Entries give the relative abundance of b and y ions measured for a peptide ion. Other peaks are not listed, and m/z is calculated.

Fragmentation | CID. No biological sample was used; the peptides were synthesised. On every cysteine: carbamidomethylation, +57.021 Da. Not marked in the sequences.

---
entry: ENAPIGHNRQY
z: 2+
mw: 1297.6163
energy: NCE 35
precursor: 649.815
data:
  315.130: 4.8  # b3
  387.686: 4.8  # y6 2+
  466.241: 14.3  # y3
  492.754: 100.0  # y8 2+
  528.273: 52.4  # y9 2+
  559.279: 52.4  # b10 2+
  580.284: 38.1  # y4
  585.294: 23.8  # y10 2+
  717.343: 19.0  # y5
  719.347: 9.5  # b7
  774.364: 61.9  # y6
  887.448: 9.5  # y7
  984.501: 47.6  # y8
  989.491: 9.5  # b9

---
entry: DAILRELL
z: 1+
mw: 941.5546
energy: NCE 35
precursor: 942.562
data:
  300.155: 1.0  # b3
  530.330: 2.0  # y4
  569.341: 6.0  # b5
  643.414: 2.0  # y5
  698.383: 9.0  # b6
  756.498: 2.0  # y6
  811.467: 20.0  # b7
  827.535: 100.0  # y7

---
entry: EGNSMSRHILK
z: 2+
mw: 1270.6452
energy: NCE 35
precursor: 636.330
data:
  260.197: 20.8  # y2
  373.281: 7.6  # y3
  377.240: 1.9  # y6 2+
  450.193: 22.6  # b8 2+
  486.276: 9.4  # y8 2+
  506.735: 79.2  # b9 2+
  510.340: 9.4  # y4
  519.187: 1.9  # b5
  543.298: 9.4  # y9 2+
  563.277: 98.1  # b10 2+
  571.809: 100.0  # y10 2+
  606.219: 5.7  # b6
  666.441: 5.7  # y5
  753.473: 15.1  # y6
  762.320: 13.2  # b7
  884.513: 9.4  # y7
  899.379: 32.1  # b8
  971.545: 5.7  # y8
  1012.463: 62.3  # b9
  1125.547: 32.1  # b10
  1142.610: 3.8  # y10

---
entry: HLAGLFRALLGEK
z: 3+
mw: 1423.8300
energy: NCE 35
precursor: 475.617
data:
  147.113: 4.0  # y1
  223.634: 18.0  # y4 2+
  251.150: 37.0  # b2
  276.155: 1.0  # y2
  322.187: 2.0  # b3
  333.177: 5.0  # y3
  398.235: 3.0  # b7 2+
  433.753: 1.0  # b8 2+
  446.261: 4.0  # y4
  467.279: 3.0  # y8 2+
  490.295: 7.0  # b9 2+
  492.293: 3.0  # b5
  546.837: 14.0  # b10 2+
  552.332: 16.0  # y10 2+
  559.345: 1.0  # y5
  575.348: 14.0  # b11 2+
  587.851: 100.0  # y11 2+
  630.382: 5.0  # y6
  639.870: 49.0  # b12 2+
  644.393: 97.0  # y12 2+
  1046.636: 2.0  # y9

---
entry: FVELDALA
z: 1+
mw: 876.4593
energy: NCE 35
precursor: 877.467
data:
  489.271: 2.0  # b4
  604.298: 5.0  # b5
  631.330: 2.0  # y6
  675.335: 29.0  # b6
  788.419: 100.0  # b7

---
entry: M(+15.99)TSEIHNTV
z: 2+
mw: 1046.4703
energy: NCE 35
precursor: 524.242
data:
  219.134: 6.0  # y2
  249.090: 32.0  # b2
  333.177: 5.0  # y3
  336.122: 3.0  # b3
  415.179: 5.0  # b7 2+
  465.165: 100.0  # b4
  470.236: 33.0  # y4
  578.249: 9.0  # b5
  583.320: 22.0  # y5
  712.362: 16.0  # y6
  715.308: 9.0  # b6
  799.394: 57.0  # y7
  829.351: 9.0  # b7
  900.442: 4.0  # y8
  930.399: 5.0  # b8

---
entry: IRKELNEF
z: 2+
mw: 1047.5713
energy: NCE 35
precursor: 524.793
data:
  166.086: 9.0  # y1
  270.192: 12.0  # b2
  295.129: 5.0  # y2
  377.732: 8.0  # b6 2+
  398.287: 9.0  # b3
  409.172: 4.0  # y3
  442.253: 100.0  # b7 2+
  468.251: 7.0  # y7 2+
  640.414: 20.0  # b5
  651.298: 2.0  # y5
  754.457: 30.0  # b6
  779.393: 9.0  # y6
  883.500: 10.0  # b7

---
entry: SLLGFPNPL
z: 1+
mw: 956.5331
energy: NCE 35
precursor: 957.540
data:
  343.198: 2.0  # y3
  371.229: 2.0  # b4
  440.250: 97.0  # y4
  518.297: 13.0  # b5
  587.319: 14.0  # y5
  615.350: 5.0  # b6
  644.340: 28.0  # y6
  729.393: 52.0  # b7
  757.424: 32.0  # y7
  826.446: 100.0  # b8
  870.508: 5.0  # y8

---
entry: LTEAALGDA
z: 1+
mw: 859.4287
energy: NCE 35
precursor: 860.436
data:
  375.187: 3.0  # y4
  415.219: 4.0  # b4
  446.225: 5.0  # y5
  486.256: 24.0  # b5
  517.262: 6.0  # y6
  599.340: 55.0  # b6
  646.304: 6.0  # y7
  656.361: 21.0  # b7
  771.388: 100.0  # b8

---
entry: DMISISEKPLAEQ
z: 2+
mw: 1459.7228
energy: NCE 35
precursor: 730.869
data:
  247.075: 8.0  # b2
  276.119: 8.0  # y2
  347.156: 6.0  # y3
  360.159: 10.0  # b3
  447.191: 8.0  # b4
  551.293: 2.0  # y10 2+
  557.293: 52.0  # y5
  557.794: 15.0  # b10 2+
  560.275: 10.0  # b5
  593.313: 2.0  # b11 2+
  607.835: 26.0  # y11 2+
  647.307: 11.0  # b6
  657.834: 20.0  # b12 2+
  673.355: 28.0  # y12 2+
  685.388: 32.0  # y6
  776.349: 12.0  # b7
  814.430: 25.0  # y7
  901.463: 100.0  # y8
  904.444: 27.0  # b8
  1014.547: 14.0  # y9
  1101.579: 36.0  # y10
  1114.581: 17.0  # b10
  1185.618: 38.0  # b11
  1214.663: 4.0  # y11
  1314.661: 44.0  # b12